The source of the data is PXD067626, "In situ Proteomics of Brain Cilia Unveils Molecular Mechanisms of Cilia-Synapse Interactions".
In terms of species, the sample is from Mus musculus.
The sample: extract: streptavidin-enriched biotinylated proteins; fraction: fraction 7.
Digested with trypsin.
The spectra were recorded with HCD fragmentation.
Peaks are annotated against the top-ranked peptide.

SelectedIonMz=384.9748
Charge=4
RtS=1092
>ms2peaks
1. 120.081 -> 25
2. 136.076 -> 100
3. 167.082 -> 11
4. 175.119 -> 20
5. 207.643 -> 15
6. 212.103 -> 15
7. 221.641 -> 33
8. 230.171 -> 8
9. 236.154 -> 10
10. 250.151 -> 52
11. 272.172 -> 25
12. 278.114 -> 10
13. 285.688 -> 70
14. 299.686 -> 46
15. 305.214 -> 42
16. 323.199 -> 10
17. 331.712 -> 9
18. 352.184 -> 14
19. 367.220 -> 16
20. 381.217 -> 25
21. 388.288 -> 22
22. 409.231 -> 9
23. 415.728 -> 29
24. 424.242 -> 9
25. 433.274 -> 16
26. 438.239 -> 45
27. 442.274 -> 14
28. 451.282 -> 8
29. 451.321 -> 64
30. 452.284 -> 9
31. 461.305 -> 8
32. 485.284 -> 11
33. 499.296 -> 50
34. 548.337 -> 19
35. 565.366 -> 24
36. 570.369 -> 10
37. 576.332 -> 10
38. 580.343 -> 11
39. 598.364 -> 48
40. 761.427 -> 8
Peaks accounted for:
y1 451.321
y2 565.366
y3(2+) 331.712
b1 442.274
b1(2+) 221.641
b2 499.296
b2(2+) 250.151
b3 598.364
b3(2+) 299.686
b4 761.427
b4(2+) 381.217
b5(2+) 438.239
y2-17 548.337
y3-17(2+) 323.199
a3 570.369
int. NP 212.103
int. YN 278.114
immonium Y 136.076
intact tag 305.214
Best candidate: [+304.2071]-HGVYNPNK[+304.2071] (prob. 0.99)
Formula: C57[13C]14H111N15[15N]4O18 | Explained intensity: 64% | Backbone bonds with an ion: 7 of 7 | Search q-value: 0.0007 | Protein: Malate dehydrogenase, mitochondrial (Mdh2, P08249) | Position in protein: 158-165 | Measured neutral mass: 1535.870 Da